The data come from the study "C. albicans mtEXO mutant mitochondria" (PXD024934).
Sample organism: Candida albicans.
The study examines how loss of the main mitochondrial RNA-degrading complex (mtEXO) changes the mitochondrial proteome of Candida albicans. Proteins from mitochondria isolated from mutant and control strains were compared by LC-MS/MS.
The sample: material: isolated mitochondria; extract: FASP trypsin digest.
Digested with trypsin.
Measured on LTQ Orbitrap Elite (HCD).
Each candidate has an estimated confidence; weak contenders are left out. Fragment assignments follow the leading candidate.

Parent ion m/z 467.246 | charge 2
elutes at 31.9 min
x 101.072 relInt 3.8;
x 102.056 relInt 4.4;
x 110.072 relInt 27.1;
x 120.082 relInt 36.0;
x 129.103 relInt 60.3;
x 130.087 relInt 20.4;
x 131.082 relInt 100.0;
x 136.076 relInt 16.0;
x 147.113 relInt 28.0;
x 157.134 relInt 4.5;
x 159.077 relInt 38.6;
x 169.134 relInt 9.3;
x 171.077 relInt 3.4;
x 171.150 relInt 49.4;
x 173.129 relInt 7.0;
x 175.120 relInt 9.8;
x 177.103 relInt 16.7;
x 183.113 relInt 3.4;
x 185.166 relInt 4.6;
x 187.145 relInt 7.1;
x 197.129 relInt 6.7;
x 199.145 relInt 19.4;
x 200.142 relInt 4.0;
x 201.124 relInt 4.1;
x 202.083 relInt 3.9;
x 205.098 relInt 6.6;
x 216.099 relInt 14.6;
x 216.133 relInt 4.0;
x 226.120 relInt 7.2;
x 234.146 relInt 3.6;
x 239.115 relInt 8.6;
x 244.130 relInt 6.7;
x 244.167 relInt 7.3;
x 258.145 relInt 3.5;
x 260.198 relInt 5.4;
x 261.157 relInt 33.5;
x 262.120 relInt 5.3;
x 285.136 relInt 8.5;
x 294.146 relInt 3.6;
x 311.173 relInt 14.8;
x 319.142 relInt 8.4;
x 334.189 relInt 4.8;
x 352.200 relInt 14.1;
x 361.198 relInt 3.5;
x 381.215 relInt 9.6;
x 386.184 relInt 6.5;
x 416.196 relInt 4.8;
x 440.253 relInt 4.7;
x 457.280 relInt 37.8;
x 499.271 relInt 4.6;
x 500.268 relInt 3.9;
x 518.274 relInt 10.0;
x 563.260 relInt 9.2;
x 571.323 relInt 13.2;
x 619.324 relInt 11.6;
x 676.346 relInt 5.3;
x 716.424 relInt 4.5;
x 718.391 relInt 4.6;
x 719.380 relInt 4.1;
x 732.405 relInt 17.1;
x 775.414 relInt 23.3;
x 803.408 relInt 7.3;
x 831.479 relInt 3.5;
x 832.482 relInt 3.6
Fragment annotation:
120.082 → imm(F)
129.103 → y1-H2O+
130.087 → y1-NH3+
131.082 → a2+
147.113 → y1+
159.077 → b2+
169.134 → int(PV-CO)
177.103 → int(GF-CO)
197.129 → int(PV)
205.098 → int(GF)
216.099 → b3+
244.130 → y2-NH3+
261.157 → y2+
262.120 → int(FN)
311.173 → int(NPV)
319.142 → int(GFN)
416.196 → int(GFNP)
440.253 → y4-NH3+
457.280 → y4+
571.323 → y5+
718.391 → y6+
775.414 → y7+
Candidate sequences:
* SAGFNPVNK | 99%
Modified residues: none
Formula: C41H64N12O13
Calculated monoisotopic mass: 932.4716 Da
Matched intensity: 59%
Backbone bonds with an ion: 6 of 8
Protein match: Phm7p (PHM7, A0A1D8PI19)
Residues: 806-814
Species: Candida albicans
Observed mass: 932.477 Da
Order taken from the database: S1-A2, P6-V7
Likely co-fragmented peptide: VVITHFSK/2 at m/z 465.78, with b2+ 199.145, y2+ 234.146, y3+ 381.215, y4+ 518.274, y5+ 619.324, y6+ 732.405, y7+ 831.479